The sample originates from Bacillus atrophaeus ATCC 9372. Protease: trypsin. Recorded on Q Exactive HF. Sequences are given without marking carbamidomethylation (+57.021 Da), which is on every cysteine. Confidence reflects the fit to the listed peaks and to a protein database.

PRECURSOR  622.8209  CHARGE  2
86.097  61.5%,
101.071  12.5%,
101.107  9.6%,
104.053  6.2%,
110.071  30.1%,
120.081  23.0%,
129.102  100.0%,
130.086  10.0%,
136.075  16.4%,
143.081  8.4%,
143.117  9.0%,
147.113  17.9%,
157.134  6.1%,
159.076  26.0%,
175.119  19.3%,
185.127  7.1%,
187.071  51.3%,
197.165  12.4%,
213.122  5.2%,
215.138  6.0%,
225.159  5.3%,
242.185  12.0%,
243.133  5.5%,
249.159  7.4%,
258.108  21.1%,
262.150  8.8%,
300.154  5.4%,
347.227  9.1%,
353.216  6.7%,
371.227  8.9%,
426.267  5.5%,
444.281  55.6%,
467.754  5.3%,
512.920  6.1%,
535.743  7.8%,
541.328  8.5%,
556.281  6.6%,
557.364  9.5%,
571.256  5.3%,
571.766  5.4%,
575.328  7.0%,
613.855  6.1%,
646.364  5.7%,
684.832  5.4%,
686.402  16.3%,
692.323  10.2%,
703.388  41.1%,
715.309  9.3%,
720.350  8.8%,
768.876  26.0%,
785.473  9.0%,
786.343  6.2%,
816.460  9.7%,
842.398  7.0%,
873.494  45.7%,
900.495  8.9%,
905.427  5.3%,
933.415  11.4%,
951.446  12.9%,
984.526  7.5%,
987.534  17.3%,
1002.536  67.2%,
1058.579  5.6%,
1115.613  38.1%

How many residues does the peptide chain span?
Peptide length = 12 residues.

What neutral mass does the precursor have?
Take the m/z, subtract 1.00728, multiply what remains by 2, and you get 1243.627 Da.

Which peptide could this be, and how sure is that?
DAASDVEIPTVK (confidence 99%)

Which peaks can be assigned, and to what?
ion	m/z
y1+	147.113
y3+	347.227
y4+	444.281
y5+	557.364
y6+	686.402
y7+	785.473
y8+	900.495
y9+	987.534
y10+	1058.579
b2+	187.071
b3+	258.108
y1-H2O+	129.102
y1-NH3+	130.086
y4-H2O+	426.267
a2+	159.076
L/I immonium	86.097
K immonium	101.107
Further peaks fit a co-eluting peptide: KLEGLGATIWR, charge 2, m/z 622.36; its peaks: y1+ 175.119, b2+ 242.185, b3+ 371.227, y4+ 575.328, y5+ 646.364, y6+ 703.388, y8+ 873.494, y9+ 1002.536, y10+ 1115.613